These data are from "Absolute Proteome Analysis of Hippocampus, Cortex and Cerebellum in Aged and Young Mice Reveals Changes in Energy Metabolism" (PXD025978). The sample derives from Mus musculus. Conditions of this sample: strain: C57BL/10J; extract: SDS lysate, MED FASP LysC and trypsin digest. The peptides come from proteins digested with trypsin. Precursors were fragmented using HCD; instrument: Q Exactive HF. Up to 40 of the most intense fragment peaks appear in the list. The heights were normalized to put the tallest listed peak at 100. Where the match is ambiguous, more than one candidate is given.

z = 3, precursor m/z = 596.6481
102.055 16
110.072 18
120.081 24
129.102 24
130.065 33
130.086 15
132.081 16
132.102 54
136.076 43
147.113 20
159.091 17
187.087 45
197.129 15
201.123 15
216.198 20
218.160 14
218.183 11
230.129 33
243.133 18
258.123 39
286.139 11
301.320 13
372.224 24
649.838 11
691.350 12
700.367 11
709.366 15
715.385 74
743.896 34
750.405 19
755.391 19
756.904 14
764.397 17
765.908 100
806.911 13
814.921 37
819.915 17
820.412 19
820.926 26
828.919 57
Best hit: AWTPSRLERIESTEI
Estimated confidence: 90%
PTMs: none | Chemical formula: C78H126N22O26 | Calculated mass: 1786.9214 Da | Error: +0.6 ppm | Matched intensity: 50% | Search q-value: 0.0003 | Source protein: Leucine zipper putative tumor suppressor 3 (Lzts3, A2AHG0) | Protein's organism: Mus musculus | Stretches of unproven order: A1-W2, P4-R9, I10-T13
Identified fragments: Imm-E 102.055, y1 132.102, Imm-W 159.091, a2 230.129, y2-18 243.133, b2 258.123, internal-TPS 286.139, y6 691.350, y12^2 715.385, b13-18^2 755.391, y13-18^2 756.904, b13^2 764.397, y13^2 765.908, b14-18^2 819.915, b14-17^2 820.412, b14^2 828.919